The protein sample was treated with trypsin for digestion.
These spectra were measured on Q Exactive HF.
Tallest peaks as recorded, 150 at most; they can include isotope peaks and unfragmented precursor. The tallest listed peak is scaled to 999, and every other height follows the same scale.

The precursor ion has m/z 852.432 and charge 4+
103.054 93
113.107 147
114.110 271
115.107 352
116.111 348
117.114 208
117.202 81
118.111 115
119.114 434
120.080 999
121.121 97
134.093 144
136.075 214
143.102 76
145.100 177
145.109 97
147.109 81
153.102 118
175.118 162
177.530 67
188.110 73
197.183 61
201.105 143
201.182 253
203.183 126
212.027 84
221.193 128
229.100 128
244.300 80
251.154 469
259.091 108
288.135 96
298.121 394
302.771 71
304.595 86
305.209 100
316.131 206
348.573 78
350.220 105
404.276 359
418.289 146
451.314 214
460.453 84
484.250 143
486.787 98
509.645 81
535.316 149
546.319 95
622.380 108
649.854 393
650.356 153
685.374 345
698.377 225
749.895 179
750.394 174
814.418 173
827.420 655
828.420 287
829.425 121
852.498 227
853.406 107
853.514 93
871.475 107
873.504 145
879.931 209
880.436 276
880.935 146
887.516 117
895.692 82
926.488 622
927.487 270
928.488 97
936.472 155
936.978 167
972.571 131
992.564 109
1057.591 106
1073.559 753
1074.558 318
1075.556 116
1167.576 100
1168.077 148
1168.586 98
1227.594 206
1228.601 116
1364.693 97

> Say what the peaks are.
175.118 [y1]; 649.854 [y10++]; 685.374 [y11++]; 749.895 [y12++]; 814.418 [y13++]; 879.931 [y14++]; 936.472 [y15++]; 1167.576 [y19++]; 404.276 [b1]; 535.316 [b2]; 698.377 [b3]; 827.420 [b4]; 926.488 [b5]; 1073.559 [b6]; 201.105 [internal-PM-CO]; 229.100 [internal-PM]; 259.091 [internal-EE]; 298.121 [internal-PMS-H2O]; 316.131 [internal-PMS]; 136.075 [immonium Y]; 305.209 [whole tag]; 113.107 [reporter ion]; 114.110 [reporter ion]; 115.107 [reporter ion]; 116.111 [reporter ion]; 117.114 [reporter ion]; 118.111 [reporter ion]; 119.114 [reporter ion]; 121.121 [reporter ion]; 650.356 [y10++ isotope]; 750.394 [y12++ isotope]; 828.420 [b4 isotope]; 829.425 [b4 2nd isotope]; 880.436 [y14++ isotope]; 880.935 [y14++ 2nd isotope]; 927.487 [b5 isotope]; 928.488 [b5 2nd isotope]; 936.978 [y15++ isotope]; 1074.558 [b6 isotope]; 1075.556 [b6 2nd isotope]; 1168.077 [y19++ isotope]; 1168.586 [y19++ 2nd isotope]

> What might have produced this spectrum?
#1 [iTRAQ8plex]-VMYEVFPMSFLMEEAGGQSFTGK[iTRAQ8plex]GR (0.99)

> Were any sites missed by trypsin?
Yes, 1: after K23.